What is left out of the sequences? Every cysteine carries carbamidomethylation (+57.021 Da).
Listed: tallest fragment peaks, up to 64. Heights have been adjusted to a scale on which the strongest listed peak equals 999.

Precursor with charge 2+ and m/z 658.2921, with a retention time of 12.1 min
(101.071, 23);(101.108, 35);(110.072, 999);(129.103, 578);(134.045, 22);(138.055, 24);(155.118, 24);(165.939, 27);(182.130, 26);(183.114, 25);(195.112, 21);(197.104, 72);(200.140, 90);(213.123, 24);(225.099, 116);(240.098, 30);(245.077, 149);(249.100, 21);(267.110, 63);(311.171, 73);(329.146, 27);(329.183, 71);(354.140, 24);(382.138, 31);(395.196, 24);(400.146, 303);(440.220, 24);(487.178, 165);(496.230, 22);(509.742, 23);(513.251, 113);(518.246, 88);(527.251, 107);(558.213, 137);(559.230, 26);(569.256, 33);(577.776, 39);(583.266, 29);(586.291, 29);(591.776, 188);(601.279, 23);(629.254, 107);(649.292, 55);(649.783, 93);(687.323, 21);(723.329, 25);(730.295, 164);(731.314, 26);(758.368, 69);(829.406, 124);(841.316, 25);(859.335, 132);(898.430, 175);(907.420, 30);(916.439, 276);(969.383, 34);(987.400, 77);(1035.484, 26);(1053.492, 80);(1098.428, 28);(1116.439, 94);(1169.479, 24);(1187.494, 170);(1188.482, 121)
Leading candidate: KAEQETAASHED
Conf.: confident
Modified residues: none | Theoretical neutral mass: 1314.5688 Da | Precursor mass error: +0.7 ppm | Bonds covered: 11 of 11 | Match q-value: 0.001 | Taxon: Bacillus amyloliquefaciens | Neutral mass: 1314.570 Da | Peptide ends: one end was not made by the enzyme
Matched peaks:
101.07	immonium Q
101.11	a1
110.07	immonium H
134.05	y1
182.13	b2-H2O
183.11	b2-NH3
197.10	int(SH-CO)
200.14	b2
225.10	int(SH)
245.08	y2-H2O
249.10	int(HE-H2O)
267.11	int(HE)
311.17	b3-H2O
329.15	int(AEQ)
329.18	b3
354.14	int(SHE)
382.14	y3-H2O
400.15	y3
440.22	b4-NH3
487.18	y4
518.25	b10-H2O²⁺
527.25	b10²⁺
558.21	y5
569.26	b5-NH3
583.27	b11-NH3²⁺
586.29	b5
591.78	b11²⁺
629.25	y6
649.29	prec-H2O²⁺
649.78	prec-NH3²⁺
687.32	b6
730.30	y7
758.37	b7
829.41	b8
841.32	y8-H2O
859.34	y8
898.43	b9-H2O
916.44	b9
969.38	y9-H2O
987.40	y9
1035.48	b10-H2O
1053.49	b10
1098.43	y10-H2O
1116.44	y10
1169.48	y11-H2O
1187.49	y11

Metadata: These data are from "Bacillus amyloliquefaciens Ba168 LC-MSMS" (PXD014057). The sample was taken from Bacillus amyloliquefaciens. Sample conditions: strain: Ba168 (CGMCC 6462); material: culture supernatant proteins; medium: inorganic nitrogen medium (glucose, ammonium sulfate); time: 72 h; extract: ammonium sulfate precipitate, tryptic digest. Proteins were proteolysed with trypsin. Run on Q Exactive.